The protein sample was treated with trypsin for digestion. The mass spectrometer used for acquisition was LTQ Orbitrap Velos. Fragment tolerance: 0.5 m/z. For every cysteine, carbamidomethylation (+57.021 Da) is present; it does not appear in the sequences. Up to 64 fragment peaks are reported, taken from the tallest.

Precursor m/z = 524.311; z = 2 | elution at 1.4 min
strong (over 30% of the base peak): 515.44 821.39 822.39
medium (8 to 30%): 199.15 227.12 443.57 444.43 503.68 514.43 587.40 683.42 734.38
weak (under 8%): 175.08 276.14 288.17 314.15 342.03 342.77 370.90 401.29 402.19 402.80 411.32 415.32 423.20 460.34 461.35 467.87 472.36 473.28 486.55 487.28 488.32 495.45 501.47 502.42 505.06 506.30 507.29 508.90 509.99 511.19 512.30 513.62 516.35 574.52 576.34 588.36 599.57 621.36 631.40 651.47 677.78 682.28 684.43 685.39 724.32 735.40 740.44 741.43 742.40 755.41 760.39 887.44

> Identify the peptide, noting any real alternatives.
LLSFDALLR
Est. probability: 99%

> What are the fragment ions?
  175.08 y1 +R
  288.17 y2 +L
  401.29 y3 +L
  472.36 y4 +A
  587.40 y5 +D
  734.38 y6 +F
  821.39 y7 +S
  227.12 b2 +LL
  314.15 b3 +S
  576.34 b5 +FD
  760.39 b7 +AL
  199.15 a2
  515.44 parent-H2O²⁺
  473.28 y4+i
  588.36 y5+i
  735.40 y6+i
  822.39 y7+i

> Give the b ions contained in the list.
b2, b3, b5 and b7.

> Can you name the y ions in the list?
y1, y2, y3, y4, y5, y6 and y7.

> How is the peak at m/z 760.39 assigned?
The peak at m/z 760.39 comes from b7, that is, the first 7 residues (LLSFDAL), charge 1+.